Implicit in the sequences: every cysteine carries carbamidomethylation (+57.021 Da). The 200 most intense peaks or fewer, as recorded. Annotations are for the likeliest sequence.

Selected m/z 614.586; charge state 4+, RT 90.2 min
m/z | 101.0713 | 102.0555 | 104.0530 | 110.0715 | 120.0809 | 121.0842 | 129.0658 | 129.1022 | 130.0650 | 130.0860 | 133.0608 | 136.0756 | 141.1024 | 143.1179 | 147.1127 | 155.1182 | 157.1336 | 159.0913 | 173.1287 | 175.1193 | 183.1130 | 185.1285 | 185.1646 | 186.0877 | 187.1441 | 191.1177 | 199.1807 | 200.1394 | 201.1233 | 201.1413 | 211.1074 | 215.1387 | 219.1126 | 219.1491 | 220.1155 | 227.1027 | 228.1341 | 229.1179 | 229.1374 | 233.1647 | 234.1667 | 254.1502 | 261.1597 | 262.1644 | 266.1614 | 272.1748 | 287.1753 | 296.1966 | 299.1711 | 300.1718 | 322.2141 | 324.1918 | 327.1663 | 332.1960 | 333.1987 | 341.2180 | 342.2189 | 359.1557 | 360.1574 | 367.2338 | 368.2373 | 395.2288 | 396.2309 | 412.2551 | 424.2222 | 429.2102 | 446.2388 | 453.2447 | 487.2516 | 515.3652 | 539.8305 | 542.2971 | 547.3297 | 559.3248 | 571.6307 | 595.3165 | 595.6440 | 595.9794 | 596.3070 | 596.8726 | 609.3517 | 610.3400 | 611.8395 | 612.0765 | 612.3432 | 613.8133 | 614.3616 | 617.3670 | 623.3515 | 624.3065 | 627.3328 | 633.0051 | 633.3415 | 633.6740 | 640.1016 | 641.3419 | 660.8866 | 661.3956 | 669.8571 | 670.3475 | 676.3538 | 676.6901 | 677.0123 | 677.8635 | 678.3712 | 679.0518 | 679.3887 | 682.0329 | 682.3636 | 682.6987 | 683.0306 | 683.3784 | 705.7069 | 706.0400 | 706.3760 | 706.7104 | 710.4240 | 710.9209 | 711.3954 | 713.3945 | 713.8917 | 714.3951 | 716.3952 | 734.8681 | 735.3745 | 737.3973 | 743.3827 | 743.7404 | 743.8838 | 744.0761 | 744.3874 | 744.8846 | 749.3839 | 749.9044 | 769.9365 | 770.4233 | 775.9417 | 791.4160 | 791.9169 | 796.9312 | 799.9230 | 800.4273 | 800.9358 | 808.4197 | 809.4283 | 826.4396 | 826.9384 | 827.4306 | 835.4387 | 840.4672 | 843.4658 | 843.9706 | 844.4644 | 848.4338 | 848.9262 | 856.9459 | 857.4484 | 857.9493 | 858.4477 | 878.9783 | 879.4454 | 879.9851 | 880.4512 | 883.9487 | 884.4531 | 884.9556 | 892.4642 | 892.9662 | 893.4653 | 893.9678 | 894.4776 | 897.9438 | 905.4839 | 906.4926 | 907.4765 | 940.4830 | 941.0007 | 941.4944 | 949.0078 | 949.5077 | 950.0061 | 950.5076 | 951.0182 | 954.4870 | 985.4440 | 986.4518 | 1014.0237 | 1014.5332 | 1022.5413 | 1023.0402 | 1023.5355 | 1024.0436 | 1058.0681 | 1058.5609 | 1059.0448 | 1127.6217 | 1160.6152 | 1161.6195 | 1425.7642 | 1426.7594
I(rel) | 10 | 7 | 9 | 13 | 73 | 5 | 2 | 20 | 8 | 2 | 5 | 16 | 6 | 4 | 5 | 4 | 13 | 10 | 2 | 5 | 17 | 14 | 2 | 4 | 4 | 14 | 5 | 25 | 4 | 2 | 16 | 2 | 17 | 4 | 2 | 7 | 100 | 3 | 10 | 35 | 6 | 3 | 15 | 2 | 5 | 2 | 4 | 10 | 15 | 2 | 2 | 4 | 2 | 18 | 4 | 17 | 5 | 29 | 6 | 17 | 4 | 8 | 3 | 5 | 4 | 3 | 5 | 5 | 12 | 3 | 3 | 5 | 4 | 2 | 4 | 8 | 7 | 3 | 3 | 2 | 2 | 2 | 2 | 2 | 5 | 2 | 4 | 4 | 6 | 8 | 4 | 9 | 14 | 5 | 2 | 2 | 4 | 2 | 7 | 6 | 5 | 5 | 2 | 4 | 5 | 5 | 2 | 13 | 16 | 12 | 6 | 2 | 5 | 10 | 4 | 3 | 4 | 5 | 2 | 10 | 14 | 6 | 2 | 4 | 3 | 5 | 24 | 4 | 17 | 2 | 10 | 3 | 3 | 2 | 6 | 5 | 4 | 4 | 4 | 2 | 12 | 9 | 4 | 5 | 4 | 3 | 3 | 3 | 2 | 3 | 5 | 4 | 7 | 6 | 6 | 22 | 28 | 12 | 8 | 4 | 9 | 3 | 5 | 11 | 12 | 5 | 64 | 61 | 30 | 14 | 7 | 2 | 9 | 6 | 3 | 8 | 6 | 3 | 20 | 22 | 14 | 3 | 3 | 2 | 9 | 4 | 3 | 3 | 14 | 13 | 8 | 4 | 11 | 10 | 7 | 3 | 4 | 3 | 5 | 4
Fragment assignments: 102.0555 [Imm-E], 110.0715 [Imm-H], 120.0809 [Imm-F], 121.0842 [Imm-F isotope], 133.0608 [y1+], 136.0756 [Imm-Y], 157.1336 [internal LA-CO], 185.1285 [internal LA], 186.0877 [internal AN], 191.1177 [internal AF-CO], 200.1394 [a2+], 201.1413 [a2+ isotope], 211.1074 [b2-NH3+], 219.1126 [internal AF], 220.1155 [internal AF isotope], 227.1027 [internal PE], 228.1341 [b2+], 229.1374 [b2+ isotope], 233.1647 [internal FI-CO], 234.1667 [internal FI-CO isotope], 261.1597 [internal FI], 262.1644 [internal FI isotope], 266.1614 [internal HK], 299.1711 [internal NLA], 300.1718 [internal NLA isotope], 324.1918 [b3-NH3+], 332.1960 [internal LAF], 333.1987 [internal LAF isotope], 341.2180 [b3+], 342.2189 [b3+ isotope], 359.1557 [y3+], 360.1574 [y3+ isotope], 395.2288 [b4-NH3+], 396.2309 [b4-NH3+ isotope], 412.2551 [b4+], 446.2388 [internal NLAF], 453.2447 [y8++], 487.2516 [y4+], 542.2971 [b5-NH3+], 559.3248 [b5+], 571.6307 [y14+++], 595.3165 [y15+++], 624.3065 [y5+], 633.0051 [y16+++], 633.3415 [y16+++ isotope], 633.6740 [y16+++ 2nd isotope], 669.8571 [y11++], 682.0329 [y17+++], 682.3636 [y17+++ isotope], 682.6987 [y17+++ 2nd isotope], 683.0306 [y17+++ 3rd isotope], 705.7069 [y18+++], 706.0400 [y18+++ isotope], 706.3760 [y18+++ 2nd isotope], 706.7104 [y18+++ 3rd isotope], 734.8681 [y12-NH3++], 735.3745 [y12-NH3++ isotope], 737.3973 [y6+], 743.3827 [y12++], 743.8838 [y12++ isotope], 744.3874 [y12++ 2nd isotope], 744.8846 [y12++ 3rd isotope], 799.9230 [y13++], 800.4273 [y13++ isotope], 800.9358 [y13++ 2nd isotope], 840.4672 [b8-NH3+], 848.4338 [y14-NH3++], 856.9459 [y14++], 857.4484 [y14++ isotope], 857.9493 [y14++ 2nd isotope], 858.4477 [y14++ 3rd isotope], 883.9487 [y15-NH3++], 884.4531 [y15-NH3++ isotope], 884.9556 [y15-NH3++ 2nd isotope], 892.4642 [y15++], 892.9662 [y15++ isotope], 893.4653 [y15++ 2nd isotope], 893.9678 [y15++ 3rd isotope], 905.4839 [y8+], 906.4926 [y8+ isotope], 940.4830 [y16-NH3++], 949.0078 [y16++], 949.5077 [y16++ isotope], 950.0061 [y16++ 2nd isotope], 950.5076 [y16++ 3rd isotope], 1014.0237 [y17-NH3++], 1014.5332 [y17-NH3++ isotope], 1022.5413 [y17++], 1023.0402 [y17++ isotope], 1023.5355 [y17++ 2nd isotope], 1024.0436 [y17++ 3rd isotope], 1058.0681 [y18++], 1058.5609 [y18++ isotope]
Interpretation: LNLAFIANLFNRYPALHKPEN
Match confidence: 99%
Modifications: none
Theoretical neutral mass: 2454.3172 Da
Intensity explained: 71%
Bonds covered: 15 of 20
Measured neutral mass: 2454.315 Da
Order not shown by the fragments: L1-N2, N11-Y13, P14-A15, P19-E20

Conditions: Origin (species): Homo sapiens. Sample details: extract: K-GG peptide immunoprecipitation; dose: 15 mg protein input. The data were collected using HCD fragmentation.